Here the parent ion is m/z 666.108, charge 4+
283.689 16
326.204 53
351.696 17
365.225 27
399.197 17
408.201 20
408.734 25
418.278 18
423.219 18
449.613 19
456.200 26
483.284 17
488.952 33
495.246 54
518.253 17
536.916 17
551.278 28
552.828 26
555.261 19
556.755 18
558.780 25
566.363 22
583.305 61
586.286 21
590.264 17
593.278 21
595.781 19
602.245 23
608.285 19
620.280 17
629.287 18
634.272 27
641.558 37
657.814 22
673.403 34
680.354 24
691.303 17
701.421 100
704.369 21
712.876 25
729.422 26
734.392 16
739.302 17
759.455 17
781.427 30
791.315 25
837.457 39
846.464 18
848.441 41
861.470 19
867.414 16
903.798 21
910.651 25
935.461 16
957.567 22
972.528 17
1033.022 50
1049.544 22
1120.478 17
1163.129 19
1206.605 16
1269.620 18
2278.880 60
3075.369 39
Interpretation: PIKEDFLEQSEQLFGAKPVSLTGK (more likely than not, 75%)
Precursor neutral mass: 2660.403 Da
Fragment ions: y7 (701.421), b5 (583.305), y13++ (673.403), y15++ (781.427), y11++ (552.828), y10 (957.567)

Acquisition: The material is from Homo sapiens. Digestion was done with trypsin. Acquisition instrument: maXis.